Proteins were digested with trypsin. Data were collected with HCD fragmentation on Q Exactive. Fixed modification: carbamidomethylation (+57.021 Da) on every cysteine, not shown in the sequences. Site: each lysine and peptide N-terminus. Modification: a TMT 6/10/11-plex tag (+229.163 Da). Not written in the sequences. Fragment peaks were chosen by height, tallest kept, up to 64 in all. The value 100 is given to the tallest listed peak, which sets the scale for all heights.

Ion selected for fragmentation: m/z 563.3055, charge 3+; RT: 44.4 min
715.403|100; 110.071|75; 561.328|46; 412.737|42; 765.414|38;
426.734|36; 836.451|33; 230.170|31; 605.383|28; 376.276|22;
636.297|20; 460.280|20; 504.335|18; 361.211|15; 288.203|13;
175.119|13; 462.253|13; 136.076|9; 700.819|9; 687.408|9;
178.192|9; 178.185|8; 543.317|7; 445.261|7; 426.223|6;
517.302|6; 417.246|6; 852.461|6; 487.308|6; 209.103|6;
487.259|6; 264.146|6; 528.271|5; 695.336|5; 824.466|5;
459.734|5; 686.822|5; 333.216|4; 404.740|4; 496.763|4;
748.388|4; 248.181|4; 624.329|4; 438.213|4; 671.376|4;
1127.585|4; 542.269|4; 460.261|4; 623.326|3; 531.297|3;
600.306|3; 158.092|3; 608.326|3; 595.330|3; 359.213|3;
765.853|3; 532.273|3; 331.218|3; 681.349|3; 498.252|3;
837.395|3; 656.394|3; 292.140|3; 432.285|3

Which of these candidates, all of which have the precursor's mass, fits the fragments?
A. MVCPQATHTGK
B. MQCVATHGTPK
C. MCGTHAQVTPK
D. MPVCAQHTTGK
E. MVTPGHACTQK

E (MVTPGHACTQK).

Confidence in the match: confident, 99%
Peak annotations: 110.071 -> imm H, 209.103 -> internal-HA, 230.170 -> cleaved tag, 292.140 -> internal-PGH, 333.216 -> a1, 361.211 -> b1, 376.276 -> y1, 426.734 -> b6^2, 432.285 -> a2, 460.280 -> b2, 462.253 -> b7^2, 487.259 -> y6^2, 487.308 -> y2-17, 504.335 -> y2, 542.269 -> b8^2, 543.317 -> b3-18, 561.328 -> b3, 605.383 -> y3, 687.408 -> a5, 715.403 -> b5, 748.388 -> y4-17, 765.414 -> y4, 824.466 -> a6, 836.451 -> y5, 852.461 -> b6, 1127.585 -> y8